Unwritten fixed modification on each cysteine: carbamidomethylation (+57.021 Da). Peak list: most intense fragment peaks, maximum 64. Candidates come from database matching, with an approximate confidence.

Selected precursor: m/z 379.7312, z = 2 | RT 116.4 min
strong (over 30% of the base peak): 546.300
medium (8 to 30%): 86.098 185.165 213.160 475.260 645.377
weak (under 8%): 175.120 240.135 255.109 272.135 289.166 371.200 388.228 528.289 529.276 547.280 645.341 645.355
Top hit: LVASVNR
Conf.: firm
Also possible: none
Mods: none
Formula: C32H59N11O10
Calculated monoisotopic mass: 757.4446 Da
Mass error: +4.2 ppm
Bond coverage: 6 of 6
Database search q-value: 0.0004
Protein match: Ig-like domain-containing protein (igsf8.S, A0A974C5E3)
Taxon: Xenopus laevis
Order not shown by the fragments: none
Fragment matches:
175.120 y1
289.166 y2
388.228 y3
475.260 y4
546.300 y5
645.377 y6
213.160 b2
272.135 y2-NH3
371.200 y3-NH3
528.289 y5-H2O
529.276 y5-NH3
185.165 a2
86.098 imm(L/I)

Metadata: Material from Xenopus laevis was analysed. The digest was prepared with trypsin.